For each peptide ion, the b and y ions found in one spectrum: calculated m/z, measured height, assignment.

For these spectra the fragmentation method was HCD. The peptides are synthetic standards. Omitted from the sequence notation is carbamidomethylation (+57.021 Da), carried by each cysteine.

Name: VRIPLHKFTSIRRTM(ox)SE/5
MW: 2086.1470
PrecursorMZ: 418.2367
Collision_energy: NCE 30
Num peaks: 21
148.060 14 y1
185.134 2 b3^2
233.660 6 b4^2
235.092 2 y2
256.177 64 b2
358.732 7 b6^2
369.261 100 b3
422.779 16 b7^2
454.735 3 y7^2
496.314 3 b8^2
498.251 18 y8^2
503.593 51 y12^3
541.287 10 y13^3
546.837 3 b9^2
548.774 10 y9^2
573.638 14 y14^3
579.398 32 b5
622.309 22 y10^2
686.356 21 y11^2
716.457 5 b6
754.886 10 y12^2

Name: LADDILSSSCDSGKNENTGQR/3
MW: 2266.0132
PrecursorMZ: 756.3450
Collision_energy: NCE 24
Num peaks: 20
175.119 3 y1
185.128 23 b2
300.155 8 b3
415.182 26 b4
528.266 23 b5
545.765 3 y10^2
575.290 2 y5
603.279 2 y11^2
641.350 10 b6
683.294 9 y12^2
704.332 5 y6
726.810 11 y13^2
770.326 30 y14^2
813.842 82 y15^2
818.375 5 y7
870.384 100 y16^2
926.926 17 y17^2
984.440 15 y18^2
1041.953 51 y19^2
1077.472 11 y20^2

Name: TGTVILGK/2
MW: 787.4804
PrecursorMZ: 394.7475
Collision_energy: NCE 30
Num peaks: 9
147.113 97 y1
159.076 65 b2
204.134 87 y2
260.124 18 b3
317.218 100 y3
430.302 96 y4
529.371 46 y5
630.419 37 y6
687.440 61 y7

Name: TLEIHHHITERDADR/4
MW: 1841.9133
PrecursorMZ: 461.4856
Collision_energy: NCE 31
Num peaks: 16
175.119 53 y1
215.139 44 b2
361.183 80 y3
371.520 10 y9^3
417.206 22 y10^3
431.704 14 y7^2
462.892 75 y11^3
476.210 22 y4
488.246 21 y8^2
500.587 34 y12^3
541.791 10 b9^2
543.601 100 y13^3
556.776 55 y9^2
581.296 49 y14^3
625.305 93 y10^2
693.835 12 y11^2

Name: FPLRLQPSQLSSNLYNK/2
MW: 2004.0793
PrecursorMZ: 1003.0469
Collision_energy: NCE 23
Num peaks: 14
261.156 69 y2
424.219 55 y3
537.303 15 y4
651.346 24 y5
755.456 100 b6
791.441 51 b14^2
824.444 17 y14^2
825.410 20 y7
872.973 29 b15^2
929.994 94 b16^2
938.494 18 y8
1250.638 73 y11
1267.716 26 b11
1581.875 19 b14

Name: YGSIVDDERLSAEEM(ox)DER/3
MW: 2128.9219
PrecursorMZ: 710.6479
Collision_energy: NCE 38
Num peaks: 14
175.119 31 y1
221.092 47 b2
304.162 100 y2
308.124 29 b3
419.188 5 y3
421.208 1 b4
626.285 2 y10^2
690.807 15 y11^2
748.320 8 y12^2
805.834 9 y13^2
855.368 16 y14^2
895.346 2 y7
955.426 5 y16^2
983.937 7 y17^2